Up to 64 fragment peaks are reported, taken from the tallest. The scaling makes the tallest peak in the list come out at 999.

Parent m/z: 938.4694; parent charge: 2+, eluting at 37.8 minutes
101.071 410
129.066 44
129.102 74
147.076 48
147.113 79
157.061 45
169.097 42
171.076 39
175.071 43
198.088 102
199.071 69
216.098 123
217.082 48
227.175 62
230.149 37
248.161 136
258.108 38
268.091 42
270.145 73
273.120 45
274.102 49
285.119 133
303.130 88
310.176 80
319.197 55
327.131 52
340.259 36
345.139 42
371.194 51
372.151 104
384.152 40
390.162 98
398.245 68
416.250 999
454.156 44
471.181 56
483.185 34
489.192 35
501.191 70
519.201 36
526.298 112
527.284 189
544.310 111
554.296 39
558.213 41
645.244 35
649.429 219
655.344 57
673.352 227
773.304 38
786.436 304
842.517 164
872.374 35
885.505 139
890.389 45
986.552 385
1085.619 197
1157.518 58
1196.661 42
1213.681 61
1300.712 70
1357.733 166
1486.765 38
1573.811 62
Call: SSQSEGSQVTVIEQPATK [confident]
Precursor error: +1.1 ppm
Share of listed intensity explained: 84%
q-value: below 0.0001
Precursor neutral mass: 1874.924 Da
Labelled peaks: immonium Q = 101.071, y1-H2O = 129.102, a2 = 147.076, y1 = 147.113, b2-H2O = 157.061, internal-PA = 169.097, b2 = 175.071, internal-SQ-H2O = 198.088, internal-SE-H2O = 199.071, internal-SQ = 216.098, internal-SE = 217.082, y2-H2O = 230.149, y2 = 248.161, internal-EQ = 258.108, internal-PAT = 270.145, internal-GSQ = 273.120, internal-SEG = 274.102, b3-H2O = 285.119, b3 = 303.130, y3 = 319.197, internal-QSE-H2O = 327.131, internal-QSE = 345.139, internal-IEQ = 371.194, b4-H2O = 372.151, b4 = 390.162, y4 = 416.250, b5-H2O = 501.191, b5 = 519.201, y5-H2O = 526.298, y5-NH3 = 527.284, y5 = 544.310, b6-H2O = 558.213, b7-H2O = 645.244, y6-H2O = 655.344, y6 = 673.352, b8-H2O = 773.304, y7 = 786.436, b9-H2O = 872.374, y8 = 885.505, b9 = 890.389, y9 = 986.552, y10 = 1085.619, y11-NH3 = 1196.661, y11 = 1213.681, y12 = 1300.712, y13 = 1357.733, y14 = 1486.765, y15 = 1573.811

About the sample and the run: Sample from Drosophila melanogaster. Peptides were produced with trypsin as the protease. These are HCD spectra acquired on Q Exactive.